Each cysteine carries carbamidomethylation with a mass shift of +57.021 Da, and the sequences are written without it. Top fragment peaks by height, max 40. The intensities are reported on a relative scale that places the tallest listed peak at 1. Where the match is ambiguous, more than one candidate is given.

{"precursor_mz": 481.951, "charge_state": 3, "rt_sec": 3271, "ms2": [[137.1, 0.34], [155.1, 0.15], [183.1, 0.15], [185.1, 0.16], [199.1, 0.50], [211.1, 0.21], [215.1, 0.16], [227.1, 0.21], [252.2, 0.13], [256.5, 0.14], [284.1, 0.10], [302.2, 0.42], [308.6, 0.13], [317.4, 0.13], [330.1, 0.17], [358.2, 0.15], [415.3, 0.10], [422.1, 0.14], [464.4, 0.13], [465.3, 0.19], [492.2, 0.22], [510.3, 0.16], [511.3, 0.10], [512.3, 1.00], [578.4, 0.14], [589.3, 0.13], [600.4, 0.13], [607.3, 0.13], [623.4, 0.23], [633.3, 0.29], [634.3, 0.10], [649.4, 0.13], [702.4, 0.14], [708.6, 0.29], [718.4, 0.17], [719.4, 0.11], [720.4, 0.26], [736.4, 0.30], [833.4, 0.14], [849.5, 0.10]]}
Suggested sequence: LLEEK(+8.01)DPVPLFK(+8.01) (confident)
Mods: a heavy SILAC label on K5 and a heavy SILAC label on K12 | Elemental formula: C56[13C]12H110N10[15N]4O19 | Bond coverage: 7 of 11 | Protein match: Large ribosomal subunit protein bL28m (MRPL28, Q13084) | Protein positions: 217-228 | Order not fixed by the main ion series: E3-D6
What each peak is: y1-H2O = 137.1; y1 = 155.1; a2 = 199.1; b2 = 227.1; y2-H2O = 284.1; y2 = 302.2; y3 = 415.3; y4 = 512.3; y6 = 708.6; b6 = 736.4; b7 = 833.4

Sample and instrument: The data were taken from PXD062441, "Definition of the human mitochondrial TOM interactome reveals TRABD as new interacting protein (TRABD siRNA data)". Organism: Homo sapiens. Recorded for this sample: strain: HEK293 Flp-In T-REx; material: whole cell lysate; medium: SILAC DMEM high glucose with 10% dialyzed FBS; time: 72 h after siRNA transfection; silac mix: TRABD siRNA versus non-targeting siRNA. Protease for the digest: trypsin. Fragment spectra were generated by HCD and measured on Orbitrap Ascend. MS2 resolution: low (0.5 m/z tolerance).